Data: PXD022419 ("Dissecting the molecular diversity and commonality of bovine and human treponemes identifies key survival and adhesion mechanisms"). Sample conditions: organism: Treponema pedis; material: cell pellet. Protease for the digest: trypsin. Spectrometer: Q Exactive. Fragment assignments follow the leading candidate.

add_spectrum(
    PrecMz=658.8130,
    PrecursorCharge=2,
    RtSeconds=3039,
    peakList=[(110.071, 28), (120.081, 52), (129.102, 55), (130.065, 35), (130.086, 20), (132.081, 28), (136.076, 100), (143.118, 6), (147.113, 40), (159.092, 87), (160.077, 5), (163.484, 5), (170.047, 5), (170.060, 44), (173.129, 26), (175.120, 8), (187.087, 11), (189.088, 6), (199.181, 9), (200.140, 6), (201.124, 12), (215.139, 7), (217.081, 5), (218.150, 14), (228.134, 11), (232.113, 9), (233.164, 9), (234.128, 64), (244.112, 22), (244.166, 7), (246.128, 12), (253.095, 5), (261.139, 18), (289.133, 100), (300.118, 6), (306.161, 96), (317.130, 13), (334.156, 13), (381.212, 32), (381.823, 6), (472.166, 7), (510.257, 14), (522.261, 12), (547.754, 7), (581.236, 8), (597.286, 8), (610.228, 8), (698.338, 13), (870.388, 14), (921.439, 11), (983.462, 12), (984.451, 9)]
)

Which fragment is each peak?
120.081: imm(F)
129.102: y1-18
130.086: y1-17
136.076: imm(Y)
147.113: y1
159.092: imm(W)
189.088: TS internal
200.140: y2-18
201.124: y2-17
217.081: DT internal
218.150: y2
306.161: a2
334.156: b2
381.212: y3
510.257: y4
597.286: y5
698.338: y6
870.388: y8
983.462: y9

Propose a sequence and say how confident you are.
{"WFLGDTSEYAK": 0.99}

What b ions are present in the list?
b2.

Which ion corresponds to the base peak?
The ion imm(Y) gives the peak at m/z 136.076; it corresponds to the immonium ion of tyrosine.

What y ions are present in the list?
y1, y2, y3, y4, y5, y6, y8 and y9.

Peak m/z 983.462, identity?
The m/z 983.462 peak is y9, meaning the last 9 residues (LGDTSEYAK), charge 1+.